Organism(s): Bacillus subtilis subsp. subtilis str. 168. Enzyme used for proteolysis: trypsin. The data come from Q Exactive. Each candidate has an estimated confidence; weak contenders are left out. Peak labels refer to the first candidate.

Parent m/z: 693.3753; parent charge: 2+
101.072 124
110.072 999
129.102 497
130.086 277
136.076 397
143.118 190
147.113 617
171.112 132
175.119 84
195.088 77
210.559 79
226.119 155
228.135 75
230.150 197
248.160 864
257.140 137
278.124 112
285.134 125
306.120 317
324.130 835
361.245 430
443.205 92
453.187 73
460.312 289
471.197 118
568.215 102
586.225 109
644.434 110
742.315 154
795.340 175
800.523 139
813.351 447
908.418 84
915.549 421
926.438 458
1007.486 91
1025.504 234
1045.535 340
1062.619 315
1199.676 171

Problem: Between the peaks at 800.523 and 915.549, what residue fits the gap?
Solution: For a gap of 115.026, the match is aspartate (D), with residue mass 115.027.

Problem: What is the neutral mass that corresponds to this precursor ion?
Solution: Applying (m/z − 1.00728) × 2 yields 1384.736 Da.

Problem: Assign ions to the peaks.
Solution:
  147.11 y_1
  248.16 y_2
  361.25 y_3
  460.31 y_4
  644.43 y_6
  800.52 y_8
  915.55 y_9
  1062.62 y_10
  1199.68 y_11
  324.13 b_3
  471.20 b_4
  586.23 b_5
  742.32 b_7
  813.35 b_8
  926.44 b_9
  1025.50 b_10
  129.10 y_1-H2O
  130.09 y_1-NH3
  230.15 y_2-H2O
  306.12 b_3-H2O
  453.19 b_4-H2O
  568.22 b_5-H2O
  795.34 b_8-H2O
  908.42 b_9-H2O
  1007.49 b_10-H2O
  443.21 a_4
  143.12 int(VA-CO)
  171.11 int(VA)
  195.09 int(GH)
  228.14 int(GVA)
  257.14 int(HF-CO)
  285.13 int(HF)
  110.07 immonium H

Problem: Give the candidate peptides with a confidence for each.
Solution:
1. EGHFDGVAIVLTK: 99%

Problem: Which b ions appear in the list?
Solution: b3, b4, b5, b7, b8, b9 and b10.

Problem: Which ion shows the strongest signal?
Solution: mz=110.072; ion=immonium H; description=the immonium ion of histidine